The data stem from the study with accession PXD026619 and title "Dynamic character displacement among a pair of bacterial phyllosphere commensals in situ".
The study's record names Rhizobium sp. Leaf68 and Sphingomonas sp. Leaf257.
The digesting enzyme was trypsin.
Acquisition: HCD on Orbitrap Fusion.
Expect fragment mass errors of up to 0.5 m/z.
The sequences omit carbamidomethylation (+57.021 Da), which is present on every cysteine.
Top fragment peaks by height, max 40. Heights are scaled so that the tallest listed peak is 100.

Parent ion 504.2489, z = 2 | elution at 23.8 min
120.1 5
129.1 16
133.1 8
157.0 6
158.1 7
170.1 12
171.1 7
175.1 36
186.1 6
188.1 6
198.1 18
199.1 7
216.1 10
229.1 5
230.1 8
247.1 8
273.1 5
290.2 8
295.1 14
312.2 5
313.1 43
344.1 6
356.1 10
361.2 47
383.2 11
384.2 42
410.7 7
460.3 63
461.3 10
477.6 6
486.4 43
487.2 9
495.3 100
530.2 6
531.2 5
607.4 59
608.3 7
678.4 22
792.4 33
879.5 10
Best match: QSNAFVADR (0.99)
Formula: C42H66N14O15
Monoisotopic mass: 1006.4832 Da
Mass error: +0.0 ppm
Bond coverage: 8 of 8
Observed mass: 1006.483 Da
Interpreted peaks: 175.1: y1, 290.2: y2, 361.2: y3, 460.3: y4, 607.4: y5, 678.4: y6, 792.4: y7, 879.5: y8, 216.1: b2, 157.0: y1-H2O, 158.1: y1-NH3, 273.1: y2-NH3, 344.1: y3-NH3, 295.1: y5-H2O++, 198.1: b2-H2O, 312.2: b3-H2O, 313.1: b3-NH3, 383.2: b4-H2O, 384.2: b4-NH3, 530.2: b5-H2O, 188.1: a2, 495.3: prec-H2O++, 120.1: F immonium, 461.3: y4 isotope, 608.3: y5 isotope